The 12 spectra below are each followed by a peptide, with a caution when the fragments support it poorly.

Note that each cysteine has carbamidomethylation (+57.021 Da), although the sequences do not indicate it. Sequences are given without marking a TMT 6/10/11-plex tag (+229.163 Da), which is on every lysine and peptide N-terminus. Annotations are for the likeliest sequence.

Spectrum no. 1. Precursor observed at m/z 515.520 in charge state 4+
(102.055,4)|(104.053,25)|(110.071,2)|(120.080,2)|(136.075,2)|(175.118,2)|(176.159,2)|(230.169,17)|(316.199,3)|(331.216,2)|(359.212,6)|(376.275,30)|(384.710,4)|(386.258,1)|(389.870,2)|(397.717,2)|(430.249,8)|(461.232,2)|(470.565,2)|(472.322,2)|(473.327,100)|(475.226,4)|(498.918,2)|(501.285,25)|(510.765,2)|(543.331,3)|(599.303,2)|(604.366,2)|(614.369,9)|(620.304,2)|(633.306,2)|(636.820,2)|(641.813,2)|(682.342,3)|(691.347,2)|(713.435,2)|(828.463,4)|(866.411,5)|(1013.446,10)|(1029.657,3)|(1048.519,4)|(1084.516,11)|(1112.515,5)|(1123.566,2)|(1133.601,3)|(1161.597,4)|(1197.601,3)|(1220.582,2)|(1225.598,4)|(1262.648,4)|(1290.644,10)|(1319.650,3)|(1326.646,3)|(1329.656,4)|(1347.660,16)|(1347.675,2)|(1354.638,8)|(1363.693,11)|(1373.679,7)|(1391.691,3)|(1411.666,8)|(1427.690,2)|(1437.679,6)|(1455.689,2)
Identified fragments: 376.275: y1 +K, 473.327: y2 +P, 604.366: y3 +M, 359.212: b1 +E, 430.249: b2 +A, 501.285: b3 +A, 614.369: b4 +I, 713.435: b5 +V, 866.411: b6 +D[+37.9559], 1013.446: b7 +M[+15.9949], 1112.515: b8 +V, 1225.598: b9 +L, 1354.638: b10 +E, 1455.689: b11 +T, 1427.690: y10-H2O, 1048.519: b8-CH4SO, 1290.644: b10-CH4SO, 1391.691: b11-CH4SO, 1437.679: b11-H2O, 331.216: a1, 1197.601: a9, 1326.646: a10, 102.055: Imm-E, 104.053: Imm-M, 230.169: tag ion
Call: EAAIVDM[+15.9949]VLETMPK and a potassium ion in place of a proton (+37.956 Da), position not fixed by the fragments
Estimated confidence: fairly confident, 90%
Not ruled out: none
Protein match: Band 7 domain-containing protein (NEMVEDRAFT_v1g160746, A7RMZ4)
Protein positions: 352-365
Measured neutral mass: 2058.051 Da

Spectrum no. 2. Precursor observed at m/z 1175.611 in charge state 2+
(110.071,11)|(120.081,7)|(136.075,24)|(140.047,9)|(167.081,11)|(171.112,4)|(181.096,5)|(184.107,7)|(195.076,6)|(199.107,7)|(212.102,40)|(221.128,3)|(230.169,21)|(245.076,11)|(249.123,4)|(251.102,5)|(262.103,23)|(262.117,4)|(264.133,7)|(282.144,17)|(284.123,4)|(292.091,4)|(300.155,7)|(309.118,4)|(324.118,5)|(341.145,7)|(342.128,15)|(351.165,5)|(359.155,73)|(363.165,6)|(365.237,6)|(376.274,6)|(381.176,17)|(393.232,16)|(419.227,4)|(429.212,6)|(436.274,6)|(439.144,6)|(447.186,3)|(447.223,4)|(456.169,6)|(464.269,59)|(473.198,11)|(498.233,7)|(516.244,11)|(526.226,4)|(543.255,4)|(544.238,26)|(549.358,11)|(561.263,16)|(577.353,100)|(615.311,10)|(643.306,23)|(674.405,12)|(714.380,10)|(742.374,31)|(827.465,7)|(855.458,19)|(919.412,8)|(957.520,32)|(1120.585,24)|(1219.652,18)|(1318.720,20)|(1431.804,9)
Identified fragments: 262.103: y2 +NE, 359.155: y3 +P, 473.198: y4 +N, 919.412: y8, 393.232: b1 +Y, 464.269: b2 +A, 577.353: b3 +L, 674.405: b4 +P, 957.520: b7 +PGE, 1120.585: b8 +Y, 1219.652: b9 +V, 1318.720: b10 +V, 1431.804: b11 +I, 245.076: y2-NH3, 341.145: y3-H2O, 342.128: y3-NH3, 456.169: y4-NH3, 365.237: a1, 436.274: a2, 549.358: a3, 171.112: int(PT-CO), 181.096: int(PT-H2O), 184.107: int(NP-CO), 199.107: int(PT), 212.102: int(NP), 221.128: int(TF-CO), 249.123: int(TF), 262.117: int(FN), 282.144: int(PTT-H2O), 284.123: int(PGE), 300.155: int(PTT), 363.165: int(TFN), 381.176: int(PPGE), 447.186: int(PGEY), 447.223: int(PTTF), 544.238: int(PPGEY), 561.263: int(PTTFN), 643.306: int(PPGEYV), 120.081: Imm-F, 136.075: Imm-Y, 230.169: tag ion
Call: YALPPGEYVVIPTTFNPNE
Estimated confidence: confident, 99%
Not ruled out: none
Theoretical neutral mass: 2349.2096 Da
Protein match: Uncharacterized protein (NEMVEDRAFT_v1g243450, A7S7W7)
Protein positions: 448-466
Measured neutral mass: 2349.207 Da
Specificity: one end was not made by the enzyme

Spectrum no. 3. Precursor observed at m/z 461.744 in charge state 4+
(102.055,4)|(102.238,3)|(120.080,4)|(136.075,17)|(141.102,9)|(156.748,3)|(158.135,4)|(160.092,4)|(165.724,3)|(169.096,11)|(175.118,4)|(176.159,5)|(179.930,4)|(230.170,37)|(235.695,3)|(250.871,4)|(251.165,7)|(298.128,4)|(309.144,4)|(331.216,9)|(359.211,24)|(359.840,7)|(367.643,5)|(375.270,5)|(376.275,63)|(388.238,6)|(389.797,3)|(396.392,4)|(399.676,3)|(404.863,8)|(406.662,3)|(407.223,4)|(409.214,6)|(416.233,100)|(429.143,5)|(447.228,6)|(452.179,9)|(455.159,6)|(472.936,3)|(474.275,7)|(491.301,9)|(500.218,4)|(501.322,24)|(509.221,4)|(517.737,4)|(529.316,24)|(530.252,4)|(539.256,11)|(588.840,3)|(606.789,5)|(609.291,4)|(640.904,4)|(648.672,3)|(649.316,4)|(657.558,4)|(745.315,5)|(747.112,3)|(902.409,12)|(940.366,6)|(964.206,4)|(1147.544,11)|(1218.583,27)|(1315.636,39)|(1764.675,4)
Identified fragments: 376.275: y1 +K, 491.301: y2 +D, 517.737: y6++, 1147.544: y7 +L, 1218.583: y8 +A, 1315.636: y9 +P, 359.211: b1 +E, 416.233: b2 +G, 529.316: b3 +I, 474.275: y2-NH3, 509.221: y6-NH3++, 649.316: y9-H2O++, 331.216: a1, 388.238: a2, 501.322: a3, 141.102: int(PA-CO), 169.096: int(PA), 102.055: Imm-E, 136.075: Imm-Y, 230.170: tag ion
Call: EGIPALDNYLDK with a calcium ion in place of two protons (+37.947 Da) (unlocalised)
Estimated confidence: fairly confident, 90%
Not ruled out: none
Measured neutral mass: 1842.947 Da

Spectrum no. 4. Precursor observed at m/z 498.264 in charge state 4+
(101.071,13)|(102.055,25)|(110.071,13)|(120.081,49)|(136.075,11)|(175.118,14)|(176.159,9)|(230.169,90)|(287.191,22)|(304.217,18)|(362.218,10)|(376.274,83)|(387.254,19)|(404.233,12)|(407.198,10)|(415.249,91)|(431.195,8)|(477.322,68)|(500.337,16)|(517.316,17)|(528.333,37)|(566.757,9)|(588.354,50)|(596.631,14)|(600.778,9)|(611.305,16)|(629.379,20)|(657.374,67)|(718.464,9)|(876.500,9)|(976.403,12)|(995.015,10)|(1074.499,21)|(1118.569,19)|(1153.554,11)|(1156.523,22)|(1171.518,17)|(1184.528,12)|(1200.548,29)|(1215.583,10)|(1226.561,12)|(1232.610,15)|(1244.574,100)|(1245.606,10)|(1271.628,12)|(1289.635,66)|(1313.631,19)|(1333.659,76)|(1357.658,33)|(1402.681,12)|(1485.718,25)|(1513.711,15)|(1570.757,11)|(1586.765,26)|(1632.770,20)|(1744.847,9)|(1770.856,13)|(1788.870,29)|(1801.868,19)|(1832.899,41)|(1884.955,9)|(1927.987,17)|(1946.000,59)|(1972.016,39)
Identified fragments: -
Call: unassigned
Measured neutral mass: 1989.027 Da

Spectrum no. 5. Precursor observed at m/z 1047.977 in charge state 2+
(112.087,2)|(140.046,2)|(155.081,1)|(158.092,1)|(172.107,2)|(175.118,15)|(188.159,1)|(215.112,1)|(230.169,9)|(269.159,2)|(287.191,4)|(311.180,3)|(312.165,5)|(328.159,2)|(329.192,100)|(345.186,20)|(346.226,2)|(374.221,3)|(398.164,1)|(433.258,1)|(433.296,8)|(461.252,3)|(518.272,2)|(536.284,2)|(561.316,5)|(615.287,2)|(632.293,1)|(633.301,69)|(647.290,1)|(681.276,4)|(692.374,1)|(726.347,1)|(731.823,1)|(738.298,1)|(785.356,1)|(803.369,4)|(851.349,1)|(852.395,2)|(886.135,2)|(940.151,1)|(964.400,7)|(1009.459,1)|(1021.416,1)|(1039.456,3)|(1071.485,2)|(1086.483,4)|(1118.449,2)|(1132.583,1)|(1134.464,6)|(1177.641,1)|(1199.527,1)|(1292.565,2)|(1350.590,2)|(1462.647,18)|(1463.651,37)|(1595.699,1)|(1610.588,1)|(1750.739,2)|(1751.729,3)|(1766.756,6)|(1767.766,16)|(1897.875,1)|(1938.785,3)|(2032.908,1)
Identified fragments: 175.118: y1 +R, 329.192: y3 +PG, 726.347: y7, 1009.459: y10 +P[+15.9949]P[+15.9949]G, 1292.565: y13 +P[+15.9949]P[+15.9949]G, 1462.647: y15 +P[+15.9949]G, 731.823: y15++, 287.191: b1 +G, 374.221: b2 +S, 461.252: b3 +S, 518.272: b4 +G, 633.301: b5 +D, 803.369: b7 +P[+15.9949]G, 1086.483: b10 +P[+15.9949]P[+15.9949]G, 1199.527: b11 +P[+15.9949], 1766.756: b17, 158.092: y1-NH3, 215.112: y2-NH3, 311.180: y3-H2O, 312.165: y3-NH3, 615.287: b5-H2O, 785.356: b7-H2O, 346.226: a2, 433.258: a3, 1039.456: prec-NH3++, 155.081: int(GP), 398.164: int(PQGD), 112.087: Imm-R-NH3, 230.169: tag ion
Call: GSSGDP[+15.9949]GP[+15.9949]P[+15.9949]GP[+15.9949]P[+15.9949]GPQGDPGR
Estimated confidence: leaning, 75%
Not ruled out: anything else - doubtful, 25%
Measured neutral mass: 2093.939 Da

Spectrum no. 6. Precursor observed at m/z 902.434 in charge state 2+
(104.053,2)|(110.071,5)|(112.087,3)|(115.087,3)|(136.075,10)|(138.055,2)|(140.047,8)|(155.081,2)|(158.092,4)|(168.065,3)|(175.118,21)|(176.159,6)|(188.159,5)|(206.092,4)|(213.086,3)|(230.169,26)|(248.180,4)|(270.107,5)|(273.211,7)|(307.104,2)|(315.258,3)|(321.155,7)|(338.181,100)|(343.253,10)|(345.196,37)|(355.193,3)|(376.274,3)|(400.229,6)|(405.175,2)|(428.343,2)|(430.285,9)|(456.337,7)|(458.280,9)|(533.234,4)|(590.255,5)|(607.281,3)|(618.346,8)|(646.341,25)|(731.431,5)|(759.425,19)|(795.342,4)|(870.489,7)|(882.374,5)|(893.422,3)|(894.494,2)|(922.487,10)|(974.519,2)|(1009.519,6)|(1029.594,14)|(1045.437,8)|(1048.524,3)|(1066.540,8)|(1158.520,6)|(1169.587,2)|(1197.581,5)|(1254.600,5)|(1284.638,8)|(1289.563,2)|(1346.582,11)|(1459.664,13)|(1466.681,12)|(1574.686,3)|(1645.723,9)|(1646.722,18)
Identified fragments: 175.118: y1 +R, 338.181: y2 +Y, 607.281: y5 +GPD, 795.342: y7 +GM, 882.374: y8 +S, 1045.437: y9 +Y, 1158.520: y10 +I, 1289.563: y11 +M, 1346.582: y12 +G, 1459.664: y13 +I, 345.196: b1 +N[+0.9840], 458.280: b2 +I, 646.341: b4 +GM, 759.425: b5 +I, 922.487: b6 +Y, 1009.519: b7 +S, 1066.540: b8 +G, 1197.581: b9 +M, 1254.600: b10 +G, 1466.681: b12 +PD, 158.092: y1-NH3, 321.155: y2-NH3, 533.234: y4-NH3, 590.255: y5-NH3, 1048.524: b8-H2O, 430.285: a2, 618.346: a4, 731.431: a5, 894.494: a6, 1169.587: a9, 893.422: prec-H2O++, 155.081: int(GP), 213.086: int(PD), 270.107: int(GPD), 104.053: Imm-M, 112.087: Imm-R-NH3, 136.075: Imm-Y, 230.169: tag ion
Call: N[+0.9840]IGMIYSGMGPDYR
Estimated confidence: confident, 99%
Not ruled out: none
Theoretical neutral mass: 1802.8534 Da
Protein match: Proteasome subunit alpha type (NEMVEDRAFT_v1g165493, A7S263)
Protein positions: 70-83
Measured neutral mass: 1802.853 Da

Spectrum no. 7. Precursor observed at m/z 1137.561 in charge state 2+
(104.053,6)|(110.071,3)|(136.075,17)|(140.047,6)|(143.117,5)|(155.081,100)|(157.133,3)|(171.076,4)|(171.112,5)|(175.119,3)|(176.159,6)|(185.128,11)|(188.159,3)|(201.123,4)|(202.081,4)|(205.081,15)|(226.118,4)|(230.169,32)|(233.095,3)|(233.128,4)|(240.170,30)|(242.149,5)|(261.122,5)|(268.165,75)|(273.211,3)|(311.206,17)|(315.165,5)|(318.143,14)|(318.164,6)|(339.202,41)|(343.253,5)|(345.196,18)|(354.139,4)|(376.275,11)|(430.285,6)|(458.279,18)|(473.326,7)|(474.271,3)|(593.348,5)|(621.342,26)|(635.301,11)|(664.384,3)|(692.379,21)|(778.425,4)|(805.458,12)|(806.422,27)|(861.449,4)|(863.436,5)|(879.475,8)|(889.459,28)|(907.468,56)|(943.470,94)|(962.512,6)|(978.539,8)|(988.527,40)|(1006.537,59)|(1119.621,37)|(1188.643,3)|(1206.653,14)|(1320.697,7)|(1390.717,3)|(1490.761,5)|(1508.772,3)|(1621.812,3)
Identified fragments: 205.081: y2 +AD, 318.164: y3 +I, 635.301: y6 +YPG, 345.196: b1 +D, 458.279: b2 +L, 621.342: b3 +Y, 692.379: b4 +A, 806.422: b5 +N, 907.468: b6 +T, 1006.537: b7 +V, 1119.621: b8 +L, 1206.653: b9 +S, 1320.697: b11 +GG, 1508.772: b13 +ST, 889.459: b6-H2O, 988.527: b7-H2O, 1188.643: b9-H2O, 1490.761: b13-H2O, 1621.812: b14-H2O, 430.285: a2, 593.348: a3, 664.384: a4, 778.425: a5, 879.475: a6, 978.539: a7, 143.117: int(GI-CO), 155.081: int(PG), 157.133: int(IA-CO), 171.112: int(GI), 185.128: int(IA), 201.123: int(TV), 202.081: int(SGG), 233.095: int(TM), 233.128: int(YP-CO), 242.149: int(GIA), 261.122: int(YP), 268.165: int(PGI), 315.165: int(NTV), 318.143: int(YPG), 339.202: int(PGIA), 104.053: Imm-M, 136.075: Imm-Y, 230.169: tag ion
Call: DLYANTVLSGGSTMYPGIAD
Estimated confidence: confident, 99%
Not ruled out: none
Theoretical neutral mass: 2273.1089 Da
Measured neutral mass: 2273.107 Da
Specificity: one end was not made by the enzyme

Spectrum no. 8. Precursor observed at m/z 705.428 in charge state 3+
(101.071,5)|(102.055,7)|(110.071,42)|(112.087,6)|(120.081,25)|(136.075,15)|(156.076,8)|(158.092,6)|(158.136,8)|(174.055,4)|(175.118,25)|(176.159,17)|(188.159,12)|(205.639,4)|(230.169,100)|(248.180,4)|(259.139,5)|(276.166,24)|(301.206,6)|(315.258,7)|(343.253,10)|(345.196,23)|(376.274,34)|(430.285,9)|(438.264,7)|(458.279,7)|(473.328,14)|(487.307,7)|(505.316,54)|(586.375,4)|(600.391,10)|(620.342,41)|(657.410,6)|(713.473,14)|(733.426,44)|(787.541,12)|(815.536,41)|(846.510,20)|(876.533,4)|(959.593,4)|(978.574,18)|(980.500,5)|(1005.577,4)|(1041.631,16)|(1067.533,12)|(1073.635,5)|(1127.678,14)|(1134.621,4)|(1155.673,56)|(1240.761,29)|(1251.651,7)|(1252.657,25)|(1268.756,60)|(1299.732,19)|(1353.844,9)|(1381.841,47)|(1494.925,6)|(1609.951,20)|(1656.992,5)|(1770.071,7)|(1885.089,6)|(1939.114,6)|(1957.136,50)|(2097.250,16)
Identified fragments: 175.118: y1 +R, 345.196: b1 +D, 458.279: b2 +L, 815.536: b3 +K, 1041.631: b5 +PE, 1155.673: b6 +N, 1268.756: b7 +L, 1381.841: b8 +L, 1494.925: b9 +L, 158.092: y1-NH3, 430.285: a2, 787.541: a3, 1127.678: a6, 1240.761: a7, 1353.844: a8, 102.055: Imm-E, 112.087: Imm-R-NH3, 230.169: tag ion
Call: DLKPENLLLASRER selected as M+2
Estimated confidence: confident, 99%
Not ruled out: none
Theoretical neutral mass: 2111.2468 Da
Protein match: calcium/calmodulin-dependent protein kinase (NEMVEDRAFT_v1g157808, A7RF52)
Protein positions: 139-152
Measured neutral mass: 2113.262 Da (M+2 peak)

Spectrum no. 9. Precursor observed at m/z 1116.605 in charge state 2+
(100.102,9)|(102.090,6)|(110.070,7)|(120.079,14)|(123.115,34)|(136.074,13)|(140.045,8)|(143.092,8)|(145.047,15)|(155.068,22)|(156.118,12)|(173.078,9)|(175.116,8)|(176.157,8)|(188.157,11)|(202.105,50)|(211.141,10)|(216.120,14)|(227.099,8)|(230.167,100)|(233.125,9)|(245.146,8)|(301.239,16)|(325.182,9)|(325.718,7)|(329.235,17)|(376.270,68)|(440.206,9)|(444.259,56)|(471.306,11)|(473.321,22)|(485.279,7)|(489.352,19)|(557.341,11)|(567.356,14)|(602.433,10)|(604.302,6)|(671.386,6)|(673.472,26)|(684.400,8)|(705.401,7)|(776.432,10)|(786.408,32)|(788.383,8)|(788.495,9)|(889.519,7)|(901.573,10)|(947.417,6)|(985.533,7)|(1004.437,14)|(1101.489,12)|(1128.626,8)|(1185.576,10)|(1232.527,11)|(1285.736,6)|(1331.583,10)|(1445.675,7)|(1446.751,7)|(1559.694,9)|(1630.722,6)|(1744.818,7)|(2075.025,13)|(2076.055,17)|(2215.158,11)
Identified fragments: -
Call: unknown
Measured neutral mass: 2231.195 Da

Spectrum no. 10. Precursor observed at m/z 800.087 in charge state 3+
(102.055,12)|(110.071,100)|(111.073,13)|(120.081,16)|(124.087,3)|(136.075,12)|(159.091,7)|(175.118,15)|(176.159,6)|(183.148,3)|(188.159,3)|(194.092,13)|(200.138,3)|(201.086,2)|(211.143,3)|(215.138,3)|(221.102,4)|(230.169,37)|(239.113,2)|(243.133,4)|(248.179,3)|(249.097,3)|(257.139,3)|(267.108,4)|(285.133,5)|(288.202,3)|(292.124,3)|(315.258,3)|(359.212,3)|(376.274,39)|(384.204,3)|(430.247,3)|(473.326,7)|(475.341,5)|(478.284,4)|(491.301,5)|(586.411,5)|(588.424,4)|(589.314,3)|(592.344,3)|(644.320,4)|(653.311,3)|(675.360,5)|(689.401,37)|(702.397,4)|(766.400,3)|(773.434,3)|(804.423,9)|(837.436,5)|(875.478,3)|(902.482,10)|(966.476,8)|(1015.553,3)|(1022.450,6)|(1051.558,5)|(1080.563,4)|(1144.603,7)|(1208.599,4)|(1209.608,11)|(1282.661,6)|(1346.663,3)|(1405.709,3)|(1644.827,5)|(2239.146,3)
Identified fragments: 376.274: y1 +K, 491.301: y2 +D, 592.344: y3 +T, 689.401: y4 +P, 804.423: y5 +D, 359.212: b1 +E, 653.311: b3 +FM[+15.9949], 766.400: b4 +L, 837.436: b5 +A, 966.476: b6 +E, 1208.599: b8 +IE, 589.314: b3-CH4SO, 702.397: b4-CH4SO, 773.434: b5-CH4SO, 902.482: b6-CH4SO, 1144.603: b8-CH4SO, 478.284: a2, 201.086: int(AE), 215.138: int(EI-CO), 239.113: int(EH-CO), 243.133: int(EI), 249.097: int(EH-H2O), 257.139: int(HF-CO), 267.108: int(EH), 285.133: int(HF), 384.204: int(HFV), 102.055: Imm-E, 110.071: Imm-H, 120.081: Imm-F, 230.169: tag ion, 111.073: Imm-H iso1, 1209.608: b8 iso1
Call: EFM[+15.9949]LAEIEHFVDPTDK selected as M+3
Estimated confidence: confident, 99%
Not ruled out: none
Theoretical neutral mass: 2394.2183 Da
Protein match: Glycine--tRNA ligase (NEMVEDRAFT_v1g162025, A7RRU7)
Protein positions: 291-306
Measured neutral mass: 2397.239 Da (M+3 peak)

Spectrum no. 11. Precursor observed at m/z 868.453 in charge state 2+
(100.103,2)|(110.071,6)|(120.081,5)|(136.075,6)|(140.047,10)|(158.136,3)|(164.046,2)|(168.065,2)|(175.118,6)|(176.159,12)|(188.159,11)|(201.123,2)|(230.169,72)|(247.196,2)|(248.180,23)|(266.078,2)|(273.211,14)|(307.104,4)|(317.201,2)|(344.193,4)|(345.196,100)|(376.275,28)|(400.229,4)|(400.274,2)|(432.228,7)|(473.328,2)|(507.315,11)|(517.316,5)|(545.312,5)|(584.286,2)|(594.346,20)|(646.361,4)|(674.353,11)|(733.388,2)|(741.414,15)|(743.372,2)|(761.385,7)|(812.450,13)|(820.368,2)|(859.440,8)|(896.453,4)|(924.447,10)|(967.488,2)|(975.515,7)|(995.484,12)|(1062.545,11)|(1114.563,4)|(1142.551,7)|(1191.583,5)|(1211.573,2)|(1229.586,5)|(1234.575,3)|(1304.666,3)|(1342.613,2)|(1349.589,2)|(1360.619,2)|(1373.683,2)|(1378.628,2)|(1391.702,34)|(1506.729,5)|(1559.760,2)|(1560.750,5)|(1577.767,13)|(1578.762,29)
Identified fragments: 376.275: y1 +K, 507.315: y2 +M, 594.346: y3 +S, 741.414: y4 +F, 812.450: y5 +A, 975.515: y6 +Y, 1062.545: y7 +S, 1191.583: y8 +E, 1304.666: y9 +L, 1391.702: y10 +S, 345.196: b1 +N[+0.9840], 432.228: b2 +S, 545.312: b3 +L, 674.353: b4 +E, 761.385: b5 +S, 924.447: b6 +Y, 995.484: b7 +A, 1142.551: b8 +F, 1229.586: b9 +S, 1360.619: b10 +M, 1373.683: y10-H2O, 743.372: b5-H2O, 1211.573: b9-H2O, 1342.613: b10-H2O, 317.201: a1, 517.316: a3, 646.361: a4, 733.388: a5, 896.453: a6, 967.488: a7, 1114.563: a8, 859.440: prec-H2O++, 201.123: int(SL), 120.081: Imm-F, 136.075: Imm-Y, 230.169: tag ion
Call: N[+0.9840]SLESYAFSMK
Estimated confidence: confident, 99%
Not ruled out: none
Theoretical neutral mass: 1734.8904 Da
Protein match: Heat shock protein 70 (NEMVEDRAFT_v1g195315, A7T144)
Protein positions: 541-551
Measured neutral mass: 1734.891 Da

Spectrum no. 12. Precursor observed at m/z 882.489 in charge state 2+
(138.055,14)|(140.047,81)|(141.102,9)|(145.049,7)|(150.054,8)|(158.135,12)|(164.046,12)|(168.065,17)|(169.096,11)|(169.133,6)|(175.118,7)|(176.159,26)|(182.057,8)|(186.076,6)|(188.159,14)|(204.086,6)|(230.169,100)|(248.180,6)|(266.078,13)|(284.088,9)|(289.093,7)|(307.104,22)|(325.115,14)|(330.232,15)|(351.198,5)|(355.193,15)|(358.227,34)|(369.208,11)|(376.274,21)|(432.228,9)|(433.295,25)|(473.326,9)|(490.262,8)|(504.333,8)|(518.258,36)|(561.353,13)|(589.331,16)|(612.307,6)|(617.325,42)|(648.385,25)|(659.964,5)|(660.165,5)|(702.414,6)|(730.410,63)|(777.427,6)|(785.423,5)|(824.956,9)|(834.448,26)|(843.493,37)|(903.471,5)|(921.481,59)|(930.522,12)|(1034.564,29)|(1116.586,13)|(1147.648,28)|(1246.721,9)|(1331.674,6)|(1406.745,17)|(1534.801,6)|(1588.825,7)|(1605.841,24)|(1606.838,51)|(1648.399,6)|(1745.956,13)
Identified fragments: 376.274: y1 +K, 433.295: y2 +G, 504.333: y3 +A, 561.353: y4 +G, 648.385: y5 +S, 777.427: y6 +E, 834.448: y7 +G, 921.481: y8 +S, 1034.564: y9 +I, 1147.648: y10 +I, 1246.721: y11 +V, 1406.745: y12 +C, 358.227: b1 +Q, 518.258: b2 +C, 617.325: b3 +V, 730.410: b4 +I, 843.493: b5 +I, 930.522: b6 +S, 1116.586: b8 +GE, 1331.674: b11 +SGA, 903.471: y8-H2O, 330.232: a1, 490.262: a2, 589.331: a3, 702.414: a4, 230.169: tag ion
Call: QCVIISGESGAGK
Estimated confidence: confident, 99%
Not ruled out: none
Theoretical neutral mass: 1762.9653 Da
Measured neutral mass: 1762.963 Da
Specificity: one end was not made by the enzyme

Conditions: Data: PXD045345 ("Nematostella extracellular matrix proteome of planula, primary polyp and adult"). The biological material was derived from Nematostella vectensis. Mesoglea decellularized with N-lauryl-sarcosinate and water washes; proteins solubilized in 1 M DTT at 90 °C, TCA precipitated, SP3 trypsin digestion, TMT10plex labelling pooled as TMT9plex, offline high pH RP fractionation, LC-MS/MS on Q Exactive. Proteins were digested with trypsin. Instrument | Q Exactive.